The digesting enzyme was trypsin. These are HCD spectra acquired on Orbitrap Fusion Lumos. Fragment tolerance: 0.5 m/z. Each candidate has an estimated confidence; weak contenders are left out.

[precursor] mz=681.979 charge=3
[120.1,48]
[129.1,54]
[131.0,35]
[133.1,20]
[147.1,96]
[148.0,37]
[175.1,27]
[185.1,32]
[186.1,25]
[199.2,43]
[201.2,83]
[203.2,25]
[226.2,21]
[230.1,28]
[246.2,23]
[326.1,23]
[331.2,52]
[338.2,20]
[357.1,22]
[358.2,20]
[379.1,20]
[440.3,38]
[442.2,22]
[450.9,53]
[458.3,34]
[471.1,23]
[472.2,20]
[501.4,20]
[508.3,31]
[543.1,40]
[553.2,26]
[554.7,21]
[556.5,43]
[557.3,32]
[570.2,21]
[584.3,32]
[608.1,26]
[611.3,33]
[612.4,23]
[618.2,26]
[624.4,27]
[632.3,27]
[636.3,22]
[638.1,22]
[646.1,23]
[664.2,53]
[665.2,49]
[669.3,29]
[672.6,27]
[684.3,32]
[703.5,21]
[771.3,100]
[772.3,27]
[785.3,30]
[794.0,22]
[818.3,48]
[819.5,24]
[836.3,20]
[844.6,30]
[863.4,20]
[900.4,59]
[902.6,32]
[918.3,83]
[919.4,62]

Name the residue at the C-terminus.
It is arginine (R).

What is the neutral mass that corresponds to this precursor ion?
Take the m/z, subtract 1.00728, multiply what remains by 3, and you get 2042.915 Da.

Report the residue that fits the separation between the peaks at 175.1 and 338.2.
Taking the difference yields 163.1, in agreement with tyrosine (Y), residue mass 163.1.

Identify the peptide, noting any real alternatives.
DLQTPESQNLFC[Carbamidomethyl]C[Carbamidomethyl]LYR - confident

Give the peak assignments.
Imm-F (120.1), y1 (175.1), a2 (201.2), y3 2+ (226.2), y2 (338.2), b3 (357.1), b4 (458.3), b10-H2O 2+ (554.7), y4 (611.3), b6 (684.3), y5 or b7 (771.3), y12 2+ (794.0), y13 2+ (844.6), y6 (918.3), y6 isotope (919.4)

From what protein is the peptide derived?
Protein VAC14 homolog (Vac14, Q80WQ2), residues 608 to 623.

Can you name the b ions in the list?
b3, b4 and b6.

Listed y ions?
y1, y2, y3, y4, y6, y12 and y13.